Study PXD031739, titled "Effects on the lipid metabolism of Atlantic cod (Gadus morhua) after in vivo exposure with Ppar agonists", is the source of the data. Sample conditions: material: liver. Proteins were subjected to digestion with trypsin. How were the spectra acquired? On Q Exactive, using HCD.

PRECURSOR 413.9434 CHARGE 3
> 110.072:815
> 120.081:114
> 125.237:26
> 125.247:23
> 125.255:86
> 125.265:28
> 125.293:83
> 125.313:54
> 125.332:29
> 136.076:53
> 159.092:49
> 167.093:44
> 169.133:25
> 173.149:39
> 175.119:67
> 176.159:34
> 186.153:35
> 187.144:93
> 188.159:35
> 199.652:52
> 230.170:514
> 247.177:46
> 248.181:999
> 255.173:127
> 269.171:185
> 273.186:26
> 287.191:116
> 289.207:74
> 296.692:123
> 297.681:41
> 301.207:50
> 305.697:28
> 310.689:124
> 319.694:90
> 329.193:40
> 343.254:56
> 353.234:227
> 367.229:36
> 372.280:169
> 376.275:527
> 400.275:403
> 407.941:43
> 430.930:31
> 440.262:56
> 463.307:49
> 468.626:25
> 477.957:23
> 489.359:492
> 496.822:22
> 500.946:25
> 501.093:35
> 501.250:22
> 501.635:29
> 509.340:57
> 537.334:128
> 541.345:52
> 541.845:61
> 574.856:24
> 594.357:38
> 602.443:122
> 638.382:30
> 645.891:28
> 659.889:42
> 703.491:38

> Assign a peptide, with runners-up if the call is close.
* (tmt)-GIHTILK(tmt) - 99%

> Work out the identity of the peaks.
imm. H: 110.072
cleaved tag: 230.170
b3^2: 269.171
b1: 287.191
b4-H2O^2: 310.689
b4^2: 319.694
b5-H2O^2: 367.229
a2: 372.280
y1: 376.275
b2: 400.275
p-H2O^3: 407.941
y2: 489.359
a3: 509.340
b3: 537.334
y3: 602.443
b4: 638.382
y4: 703.491